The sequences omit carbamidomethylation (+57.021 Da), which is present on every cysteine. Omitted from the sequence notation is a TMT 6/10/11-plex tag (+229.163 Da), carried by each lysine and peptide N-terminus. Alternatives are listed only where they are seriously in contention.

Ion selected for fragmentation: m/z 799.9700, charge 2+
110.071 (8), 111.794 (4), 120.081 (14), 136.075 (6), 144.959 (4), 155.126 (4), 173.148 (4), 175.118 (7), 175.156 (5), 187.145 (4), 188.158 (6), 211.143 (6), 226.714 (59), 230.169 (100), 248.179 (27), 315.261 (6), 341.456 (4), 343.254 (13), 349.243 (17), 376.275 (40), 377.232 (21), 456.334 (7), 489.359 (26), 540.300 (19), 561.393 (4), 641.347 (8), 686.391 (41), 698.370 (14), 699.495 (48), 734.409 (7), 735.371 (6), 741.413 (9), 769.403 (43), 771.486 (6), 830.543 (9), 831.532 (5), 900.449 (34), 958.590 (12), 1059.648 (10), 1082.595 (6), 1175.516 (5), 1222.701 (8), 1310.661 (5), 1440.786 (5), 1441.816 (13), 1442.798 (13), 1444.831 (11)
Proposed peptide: FYTGAMPILK
How sure: 99%
Molecular formula: C71[13C]8H125N13[15N]2O17S | Precursor mass error: -3.3 ppm | Matched intensity: 61% | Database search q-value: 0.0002 | Stretches of unproven order: P7-I8
Peak annotations: 376.275 -> y1, 489.359 -> y2, 699.495 -> y4, 830.543 -> y5, 958.590 -> y7, 1059.648 -> y8, 1222.701 -> y9, 377.232 -> b1, 540.300 -> b2, 641.347 -> b3, 698.370 -> b4, 769.403 -> b5, 900.449 -> b6, 349.243 -> a1, 741.413 -> a5, 211.143 -> int PI, 120.081 -> immonium F, 136.075 -> immonium Y, 230.169 -> cleaved tag, 831.532 -> y5 iso1

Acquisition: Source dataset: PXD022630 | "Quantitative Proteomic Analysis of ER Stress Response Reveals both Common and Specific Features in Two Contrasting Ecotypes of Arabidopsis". The sample under study is from Arabidopsis thaliana. Recorded for this sample: material: whole seedlings. The sample was digested using trypsin. Instrument: Q Exactive; fragmentation: HCD.